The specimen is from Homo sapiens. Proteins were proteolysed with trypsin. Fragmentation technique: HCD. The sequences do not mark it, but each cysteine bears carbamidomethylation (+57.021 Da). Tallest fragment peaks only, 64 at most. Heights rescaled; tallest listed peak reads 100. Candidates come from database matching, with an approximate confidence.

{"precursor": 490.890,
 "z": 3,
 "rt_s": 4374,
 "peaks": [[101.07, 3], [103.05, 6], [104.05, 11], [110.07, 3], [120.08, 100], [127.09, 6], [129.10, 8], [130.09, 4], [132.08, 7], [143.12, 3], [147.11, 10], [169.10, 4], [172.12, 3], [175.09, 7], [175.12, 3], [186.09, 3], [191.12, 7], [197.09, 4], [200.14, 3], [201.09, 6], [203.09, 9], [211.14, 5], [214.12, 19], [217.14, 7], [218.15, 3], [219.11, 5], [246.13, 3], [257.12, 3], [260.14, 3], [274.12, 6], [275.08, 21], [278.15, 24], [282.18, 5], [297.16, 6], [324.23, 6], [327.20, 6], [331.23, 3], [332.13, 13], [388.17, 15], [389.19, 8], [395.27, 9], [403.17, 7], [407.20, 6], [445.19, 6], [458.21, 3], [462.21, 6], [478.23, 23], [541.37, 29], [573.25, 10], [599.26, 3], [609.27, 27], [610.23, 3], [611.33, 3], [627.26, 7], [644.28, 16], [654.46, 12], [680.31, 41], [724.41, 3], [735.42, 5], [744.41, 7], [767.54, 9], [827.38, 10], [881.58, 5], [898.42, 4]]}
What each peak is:
- 101.07: Q immonium
- 104.05: M immonium
- 120.08: F immonium
- 129.10: y1-H2O
- 130.09: y1-NH3
- 147.11: y1
- 175.09: internal-AM-CO
- 186.09: internal-GQ
- 191.12: internal-AF-CO
- 201.09: internal-AE
- 203.09: internal-AM
- 219.11: internal-AF
- 246.13: internal-CI-CO
- 257.12: internal-GQA
- 260.14: y2-H2O
- 274.12: internal-CI
- 275.08: b2
- 278.15: y2
- 332.13: internal-MAE
- 388.17: b3
- 389.19: y3-H2O
- 403.17: internal-AMAE
- 407.20: y3
- 445.19: b4
- 478.23: y4
- 573.25: b5
- 609.27: y5
- 627.26: b6-NH3
- 644.28: b6
- 680.31: y6
- 827.38: y7
- 898.42: y8
Call: NCIGQAFAMAEMK
Conf.: 99%
Chemical formula: C61H99N17O19S3
Matched intensity: 68%
Bonds covered: 11 of 12
Observed mass: 1469.648 Da